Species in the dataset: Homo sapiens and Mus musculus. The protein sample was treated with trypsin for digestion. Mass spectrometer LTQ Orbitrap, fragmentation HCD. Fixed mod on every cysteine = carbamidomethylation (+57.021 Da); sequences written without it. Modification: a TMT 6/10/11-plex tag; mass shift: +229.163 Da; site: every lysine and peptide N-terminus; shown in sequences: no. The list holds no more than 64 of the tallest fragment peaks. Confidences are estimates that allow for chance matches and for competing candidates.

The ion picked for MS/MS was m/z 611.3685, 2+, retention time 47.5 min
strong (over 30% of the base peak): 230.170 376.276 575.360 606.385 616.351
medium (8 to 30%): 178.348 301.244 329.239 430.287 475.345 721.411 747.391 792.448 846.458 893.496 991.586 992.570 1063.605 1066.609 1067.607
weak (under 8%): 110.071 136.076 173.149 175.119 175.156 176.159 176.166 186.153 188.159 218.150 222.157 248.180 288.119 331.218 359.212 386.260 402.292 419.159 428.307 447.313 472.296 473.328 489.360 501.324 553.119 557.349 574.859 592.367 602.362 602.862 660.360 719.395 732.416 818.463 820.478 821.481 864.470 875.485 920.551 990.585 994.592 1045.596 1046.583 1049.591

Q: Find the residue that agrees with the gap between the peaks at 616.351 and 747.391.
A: Here the gap is 131.040, a match for methionine (M) with its residue mass of 131.040.

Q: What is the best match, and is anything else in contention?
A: {"VTADMVK": "near certain"}

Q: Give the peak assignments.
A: 230.170: whole tag, 288.119: internal TAD, 301.244: a1+, 329.239: b1+, 376.276: y1+, 402.292: a2+, 419.159: internal TADM, 430.287: b2+, 473.328: a3+, 475.345: y2+, 501.324: b3+, 602.362: parent-H2O++, 602.862: parent-H2O++ isotope, 606.385: y3+, 616.351: b4+, 719.395: a5+, 721.411: y4+, 747.391: b5+, 792.448: y5+, 818.463: a6+, 846.458: b6+, 875.485: y6-H2O+, 893.496: y6+

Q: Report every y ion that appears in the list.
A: y1, y2, y3, y4, y5 and y6.